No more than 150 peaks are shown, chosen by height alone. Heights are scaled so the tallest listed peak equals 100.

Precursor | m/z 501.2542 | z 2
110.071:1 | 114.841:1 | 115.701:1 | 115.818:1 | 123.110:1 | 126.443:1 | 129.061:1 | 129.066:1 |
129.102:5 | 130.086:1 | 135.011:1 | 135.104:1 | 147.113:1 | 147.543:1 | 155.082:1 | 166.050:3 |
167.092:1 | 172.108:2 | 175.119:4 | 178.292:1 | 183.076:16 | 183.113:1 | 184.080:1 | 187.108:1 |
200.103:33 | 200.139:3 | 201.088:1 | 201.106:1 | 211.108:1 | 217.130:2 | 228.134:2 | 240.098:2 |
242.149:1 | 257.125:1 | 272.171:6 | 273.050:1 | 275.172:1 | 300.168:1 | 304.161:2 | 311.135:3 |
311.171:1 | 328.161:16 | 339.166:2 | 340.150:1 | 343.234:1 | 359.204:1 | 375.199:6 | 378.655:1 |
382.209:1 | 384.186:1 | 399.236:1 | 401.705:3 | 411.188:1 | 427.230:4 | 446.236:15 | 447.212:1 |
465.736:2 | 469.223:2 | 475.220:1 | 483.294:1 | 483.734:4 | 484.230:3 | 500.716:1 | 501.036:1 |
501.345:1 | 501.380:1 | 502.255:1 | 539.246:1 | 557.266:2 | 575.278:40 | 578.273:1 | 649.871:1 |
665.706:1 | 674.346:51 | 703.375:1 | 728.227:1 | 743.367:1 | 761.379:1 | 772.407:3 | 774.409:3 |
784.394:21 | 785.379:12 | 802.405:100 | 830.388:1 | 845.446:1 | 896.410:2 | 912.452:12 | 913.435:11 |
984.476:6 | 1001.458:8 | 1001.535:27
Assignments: y1 = 175.119 | y2 = 304.161 | y3 = 375.199 | y4 = 446.236 | y5 = 575.278 | y6 = 674.346 | y7 = 802.405 | y7(2+) = 401.705 | y8(2+) = 465.736 | b2 = 200.103 | b3 = 328.161 | b4 = 427.230 | y5-H2O = 557.266 | y7-H2O = 784.394 | y7-NH3 = 785.379 | y8-H2O = 912.452 | y8-NH3 = 913.435 | b2-NH3 = 183.076 | b3-NH3 = 311.135 | b5-NH3 = 539.246 | a2 = 172.108 | a3 = 300.168 | a4 = 399.236 | QV-CO internal = 200.139 | EA internal = 201.088 | QV internal = 228.134 | QQ internal = 257.125 | b2-NH3 isotope = 184.080 | b2 isotope = 201.106
ID: AQQVEAAER
How sure: high, 99%
Chemical formula: C40H68N14O16
Mass error: +0.1 ppm
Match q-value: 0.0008
Protein: Plectin (Plec, Q9QXS1)
Protein positions: 1582-1590

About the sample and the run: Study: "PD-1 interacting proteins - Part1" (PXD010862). The sample derives from Mus musculus. Enzyme: trypsin. The spectra were recorded on Orbitrap Fusion Lumos. Where isotope peaks gave a fragment's charge, it was converted to its singly charged m/z.